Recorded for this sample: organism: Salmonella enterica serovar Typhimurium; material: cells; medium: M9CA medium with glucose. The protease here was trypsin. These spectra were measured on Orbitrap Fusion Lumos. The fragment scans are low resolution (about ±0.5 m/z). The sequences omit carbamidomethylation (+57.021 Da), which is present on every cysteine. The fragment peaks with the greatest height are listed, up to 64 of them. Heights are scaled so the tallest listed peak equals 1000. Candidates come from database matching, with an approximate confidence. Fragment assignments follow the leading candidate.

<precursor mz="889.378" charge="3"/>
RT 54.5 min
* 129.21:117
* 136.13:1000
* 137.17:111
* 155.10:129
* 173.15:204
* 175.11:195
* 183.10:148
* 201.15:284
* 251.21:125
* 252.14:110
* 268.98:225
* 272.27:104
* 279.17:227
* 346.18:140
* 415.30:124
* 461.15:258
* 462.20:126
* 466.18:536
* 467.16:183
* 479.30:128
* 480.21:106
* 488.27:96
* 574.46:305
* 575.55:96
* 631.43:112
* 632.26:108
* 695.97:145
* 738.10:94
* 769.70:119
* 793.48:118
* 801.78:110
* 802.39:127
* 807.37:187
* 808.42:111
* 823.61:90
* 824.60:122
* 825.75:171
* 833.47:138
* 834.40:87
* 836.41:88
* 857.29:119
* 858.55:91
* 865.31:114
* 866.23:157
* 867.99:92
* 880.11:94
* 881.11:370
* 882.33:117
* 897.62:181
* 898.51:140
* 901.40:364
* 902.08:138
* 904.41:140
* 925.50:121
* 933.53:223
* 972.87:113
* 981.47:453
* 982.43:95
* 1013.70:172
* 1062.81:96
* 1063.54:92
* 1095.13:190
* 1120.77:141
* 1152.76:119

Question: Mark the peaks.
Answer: 175.11 is y1, 466.18 is y3, 807.37 is y6, 574.46 is y9^2, 695.97 is y11^2, 769.70 is y12^2, 833.47 is y13^2, 897.62 is y14^2, 201.15 is b2, 479.30 is b4, 802.39 is b6, 183.10 is b2-H2O, 346.18 is b3-H2O, 461.15 is b4-H2O, 173.15 is a2, 136.13 is Y immonium, 467.16 is y3 isotope, 808.42 is y6 isotope

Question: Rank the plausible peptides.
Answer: EAYDYCAQQM[Oxidation]QDALRPEDQYR
Confidence: 99%